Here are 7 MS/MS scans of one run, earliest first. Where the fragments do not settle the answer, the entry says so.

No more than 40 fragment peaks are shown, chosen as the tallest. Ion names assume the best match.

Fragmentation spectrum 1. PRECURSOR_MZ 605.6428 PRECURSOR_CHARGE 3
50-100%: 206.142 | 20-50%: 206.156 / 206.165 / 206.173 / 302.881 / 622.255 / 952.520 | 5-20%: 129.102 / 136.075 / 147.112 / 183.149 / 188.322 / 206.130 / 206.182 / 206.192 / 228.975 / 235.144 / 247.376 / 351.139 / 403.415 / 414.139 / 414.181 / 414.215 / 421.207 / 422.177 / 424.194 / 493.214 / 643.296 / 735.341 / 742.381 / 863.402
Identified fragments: 147.112 (y1), 742.381 (y7), 952.520 (y9), 351.139 (b3), 422.177 (b4), 493.214 (b5), 622.255 (b6), 735.341 (b7), 863.402 (b8), 129.102 (y1-18), 424.194 (internal AQSH)
Sequence: [+27.9949]-GQHAAEIQPLAQSHATK
Chance of being right: 85%
PTMs: formylation on the N-terminus
Share of listed intensity explained: 33%
Protein match: Myoglobin (Mb, P04247)

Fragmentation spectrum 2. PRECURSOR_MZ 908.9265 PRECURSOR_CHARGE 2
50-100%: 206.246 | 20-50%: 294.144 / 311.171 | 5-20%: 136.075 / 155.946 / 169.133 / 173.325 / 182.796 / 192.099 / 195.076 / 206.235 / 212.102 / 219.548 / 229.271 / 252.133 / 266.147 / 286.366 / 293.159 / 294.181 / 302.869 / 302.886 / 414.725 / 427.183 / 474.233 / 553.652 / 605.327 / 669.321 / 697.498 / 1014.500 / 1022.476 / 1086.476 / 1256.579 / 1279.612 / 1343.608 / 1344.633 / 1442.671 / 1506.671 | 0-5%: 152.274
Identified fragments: 294.181 (y2), 669.321 (y5), 1086.476 (y9), 1256.579 (y11), 1343.608 (y12), 1506.671 (y13), 212.102 (b2), 311.171 (b3), 474.233 (b4), 605.327 (y5-64), 1022.476 (y9-64), 1279.612 (y12-64), 1442.671 (y13-64), 195.076 (b2-17), 293.159 (b3-18), 294.144 (b3-17), 1344.633 (b13-64), 136.075 (immonium Y)
Sequence: NPVYSAVSNTDLM[+15.9949]DFK
Chance of being right: 90%
PTMs: oxidation on M13
Share of listed intensity explained: 49%
Protein match: Natriuretic peptides A (Nppa, P05125)

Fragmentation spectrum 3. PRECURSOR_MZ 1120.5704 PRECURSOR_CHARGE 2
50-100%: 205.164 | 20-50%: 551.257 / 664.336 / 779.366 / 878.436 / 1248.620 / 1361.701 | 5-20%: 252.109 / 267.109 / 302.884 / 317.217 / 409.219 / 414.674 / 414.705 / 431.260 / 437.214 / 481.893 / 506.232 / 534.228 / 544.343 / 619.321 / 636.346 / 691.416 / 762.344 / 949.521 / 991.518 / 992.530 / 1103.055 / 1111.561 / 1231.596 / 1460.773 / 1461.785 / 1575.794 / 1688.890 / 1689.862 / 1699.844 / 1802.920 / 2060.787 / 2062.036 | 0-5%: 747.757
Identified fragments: 317.217 (y3), 991.518 (y9), 1361.701 (y12), 1460.773 (y13), 779.366 (b7), 878.436 (b8), 1248.620 (b11), 534.228 (b5-18), 762.344 (b7-17), 1231.596 (b11-17), 1111.561 (prec-17^2+), 992.530 (y9 13C), 1461.785 (y13 13C)
Sequence: NKDGHINVQELGDVM[+15.9949]KQLGK as its M+1 isotope
Chance of being right: 25%
Alternative assignments: NKDGHIN[+0.9840]VQELGDVM[+15.9949]KQLGK (20%); NKDGHINVQ[+0.9840]ELGDVM[+15.9949]KQLGK (5%)

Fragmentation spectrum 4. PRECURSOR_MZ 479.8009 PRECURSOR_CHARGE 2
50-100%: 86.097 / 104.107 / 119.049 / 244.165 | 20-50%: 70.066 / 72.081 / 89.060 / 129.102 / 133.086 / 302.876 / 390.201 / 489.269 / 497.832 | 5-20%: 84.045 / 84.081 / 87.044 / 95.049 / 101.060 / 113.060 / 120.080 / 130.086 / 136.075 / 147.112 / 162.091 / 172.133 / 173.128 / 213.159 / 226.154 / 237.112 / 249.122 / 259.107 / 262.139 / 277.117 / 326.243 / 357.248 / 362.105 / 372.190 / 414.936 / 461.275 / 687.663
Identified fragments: 147.112 (y1), 244.165 (y2), 357.248 (y3), 277.117 (b2), 390.201 (b3), 489.269 (b4), 129.102 (y1-18), 130.086 (y1-17), 226.154 (y2-18), 259.107 (b2-18), 372.190 (b3-18), 162.091 (a1), 249.122 (a2), 461.275 (a4), 213.159 (internal LV), 326.243 (internal LVI), 70.066 (immonium P), 72.081 (immonium V), 84.081 (immonium K-17), 86.097 (immonium L/I), 136.075 (immonium Y)
Sequence: [+26.0157]-YSLVIIPK
Chance of being right: 90%
PTMs: an acetaldehyde adduct on the N-terminus
Share of listed intensity explained: 59%
Protein match: Mitochondrial pyruvate carrier 2 (Mpc2, Q9D023)

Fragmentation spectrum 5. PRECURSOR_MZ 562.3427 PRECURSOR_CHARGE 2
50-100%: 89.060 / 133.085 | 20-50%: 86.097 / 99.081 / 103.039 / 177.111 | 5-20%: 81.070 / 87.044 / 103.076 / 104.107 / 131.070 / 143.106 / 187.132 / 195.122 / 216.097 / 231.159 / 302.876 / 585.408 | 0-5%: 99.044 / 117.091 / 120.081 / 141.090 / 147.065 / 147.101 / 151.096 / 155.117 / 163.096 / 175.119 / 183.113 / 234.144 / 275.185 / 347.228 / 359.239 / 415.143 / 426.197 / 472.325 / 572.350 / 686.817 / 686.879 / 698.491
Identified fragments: 175.119 (y1), 359.239 (y3), 472.325 (y4), 585.408 (y5), 698.491 (y6), 183.113 (b2), 426.197 (b4), 155.117 (a2), 86.097 (immonium L/I)
Sequence: [+26.0157]-VGDQILLAIR
Chance of being right: 40%

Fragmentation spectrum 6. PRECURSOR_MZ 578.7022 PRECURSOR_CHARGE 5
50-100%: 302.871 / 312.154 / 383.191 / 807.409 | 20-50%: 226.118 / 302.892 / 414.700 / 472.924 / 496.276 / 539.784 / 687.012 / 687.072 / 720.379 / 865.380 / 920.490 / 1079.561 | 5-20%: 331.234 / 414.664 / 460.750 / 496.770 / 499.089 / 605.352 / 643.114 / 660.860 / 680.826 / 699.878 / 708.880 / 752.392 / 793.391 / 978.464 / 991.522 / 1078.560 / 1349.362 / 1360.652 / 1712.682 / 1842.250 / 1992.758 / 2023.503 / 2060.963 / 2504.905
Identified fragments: 605.352 (y5), 720.379 (y6), 807.409 (y7), 920.490 (y8), 460.750 (y8^2+), 991.522 (y9), 1078.560 (y10), 539.784 (y10^2+), 708.880 (y14^2+), 472.924 (y14^3+), 312.154 (b3), 383.191 (b4), 496.276 (b5), 752.392 (b8), 1360.652 (b14), 680.826 (b14^2+), 699.878 (y14-18^2+), 226.118 (internal PGA)
Sequence: [+26.0157]-VADALANAAGHLDDLPGALSALSDLHAHK
Chance of being right: 40%

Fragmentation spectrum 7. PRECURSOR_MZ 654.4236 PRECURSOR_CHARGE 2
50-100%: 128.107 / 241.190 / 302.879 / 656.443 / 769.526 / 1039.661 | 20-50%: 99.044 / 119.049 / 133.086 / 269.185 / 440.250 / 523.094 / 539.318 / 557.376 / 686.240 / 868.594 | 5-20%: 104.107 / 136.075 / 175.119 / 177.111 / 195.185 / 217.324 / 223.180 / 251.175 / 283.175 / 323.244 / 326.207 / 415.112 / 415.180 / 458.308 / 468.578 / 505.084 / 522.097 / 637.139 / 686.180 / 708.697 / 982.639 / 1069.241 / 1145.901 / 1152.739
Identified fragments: 175.119 (y1), 458.308 (y4), 557.376 (y5), 656.443 (y6), 769.526 (y7), 868.594 (y8), 982.639 (y9), 1039.661 (y10), 1152.739 (y11), 269.185 (b2), 326.207 (b3), 440.250 (b4), 539.318 (b5), 251.175 (b2-18), 128.107 (a1), 241.190 (a2)
Sequence: [+42.0106]-LLGNVLVVVLAR
Chance of being right: 85%
PTMs: acetylation on the N-terminus
Share of listed intensity explained: 59%

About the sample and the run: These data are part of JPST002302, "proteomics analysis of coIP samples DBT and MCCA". Derived from Mus musculus. Protein digestion was performed with trypsin. The instrument was Q Exactive, and the fragmentation method was HCD.